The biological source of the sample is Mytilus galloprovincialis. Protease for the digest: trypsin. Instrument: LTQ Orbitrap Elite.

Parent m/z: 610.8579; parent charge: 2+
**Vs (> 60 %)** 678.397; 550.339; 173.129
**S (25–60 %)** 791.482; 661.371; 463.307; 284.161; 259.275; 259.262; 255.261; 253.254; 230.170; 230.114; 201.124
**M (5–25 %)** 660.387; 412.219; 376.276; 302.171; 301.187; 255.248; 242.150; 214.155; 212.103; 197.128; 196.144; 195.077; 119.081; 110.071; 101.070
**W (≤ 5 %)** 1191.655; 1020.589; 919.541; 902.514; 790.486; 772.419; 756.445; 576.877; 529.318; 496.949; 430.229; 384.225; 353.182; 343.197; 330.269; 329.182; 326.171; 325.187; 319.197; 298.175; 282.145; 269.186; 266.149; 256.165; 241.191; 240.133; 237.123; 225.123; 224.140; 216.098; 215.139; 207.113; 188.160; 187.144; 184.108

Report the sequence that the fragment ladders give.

Precursor m/z 610.8579 at 2+ works out to 1219.701 Da neutral mass.

y series read C-terminus first; origin at water plus a proton (19.018):
y1 376.276: +357.258 = K(+229.16)
y2 463.307: +87.031 = S
y3 550.339: +87.032 = S
y4 678.397: +128.058 = Q
y5 791.482: +113.085 = L/I
y6 919.541: +128.059 = Q
y7 1020.589: +101.048 = T
MH+ exceeds the last y ion by 200.12, corresponding to a gap that fits L/I + S, or T + V (order open)

The b series is read from the N-terminus and starts from a proton (1.007):
b2 201.124: +200.117 = a gap that fits L/I + S, or T + V (order open)
b3 302.171: +101.047 = T
b4 430.229: +128.058 = Q

The steps fix [gap 200.117]TQLQSSK[TMT6plex], where a mass stands for residues that they leave open. L is written for L/I.

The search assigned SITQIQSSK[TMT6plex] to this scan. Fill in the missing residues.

200.117 = SI (calculated 200.116)
Calculated mass 1219.698 Da; observed 1219.701 Da.

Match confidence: 0.99
Ion assignments:
imm(Q)	101.070
a2	173.129
internal IT-CO	187.144
internal IT-H2O	197.128
b2	201.124
internal TQ-H2O	212.103
internal QI-CO	214.155
internal IT	215.139
internal QS	216.098
internal TQ	230.114
cleaved tag	230.170
internal QI	242.150
b3-H2O	284.161
b3	302.171
internal ITQ-H2O	325.187
internal IQS	329.182
internal ITQ	343.197
y1	376.276
b4-H2O	412.219
b4	430.229
y2	463.307
y3	550.339
y4-H2O	660.387
y4-NH3	661.371
y4	678.397
y5	791.482
y6-NH3	902.514
y6	919.541
y7	1020.589